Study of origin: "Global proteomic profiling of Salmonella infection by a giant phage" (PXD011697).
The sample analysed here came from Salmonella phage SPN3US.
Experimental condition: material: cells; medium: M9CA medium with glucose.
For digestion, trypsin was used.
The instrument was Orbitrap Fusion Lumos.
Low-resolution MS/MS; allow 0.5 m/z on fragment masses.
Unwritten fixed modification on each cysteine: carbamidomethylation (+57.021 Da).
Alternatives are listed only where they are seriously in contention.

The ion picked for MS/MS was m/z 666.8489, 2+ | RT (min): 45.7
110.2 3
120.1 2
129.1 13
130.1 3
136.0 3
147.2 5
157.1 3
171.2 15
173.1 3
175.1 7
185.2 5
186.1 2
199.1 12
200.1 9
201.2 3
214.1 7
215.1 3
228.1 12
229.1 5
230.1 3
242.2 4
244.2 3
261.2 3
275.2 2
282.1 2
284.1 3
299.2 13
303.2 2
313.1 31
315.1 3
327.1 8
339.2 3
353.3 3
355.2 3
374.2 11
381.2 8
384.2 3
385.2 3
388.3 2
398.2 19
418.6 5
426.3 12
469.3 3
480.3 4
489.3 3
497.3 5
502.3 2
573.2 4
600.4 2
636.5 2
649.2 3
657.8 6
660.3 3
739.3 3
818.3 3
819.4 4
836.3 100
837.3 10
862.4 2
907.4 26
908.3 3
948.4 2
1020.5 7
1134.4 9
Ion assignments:
175.1	y1
303.2	y2
374.2	y3
489.3	y4
739.3	y6
836.3	y7
907.4	y8
1020.5	y9
1134.4	y10
199.1	b2
313.1	b3
426.3	b4
497.3	b5
157.1	y1-H2O
818.3	y7-H2O
819.4	y7-NH3
480.3	b5-NH3
171.2	a2
398.2	a4
469.3	a5
657.8	precursor-H2O^2+
136.0	imm. Y
837.3	y7 isotope
908.3	y8 isotope
Top candidate: VVNLAPSYDAQR (prob. 0.99)
Formula: C58H93N17O19
Calculated mass: 1331.6834 Da
Mass error: -0.1 ppm
From protein: Uncharacterized protein (SPN3US_0056, G5DEE9)
Observed mass: 1331.683 Da
Order taken from the database: S7-Y8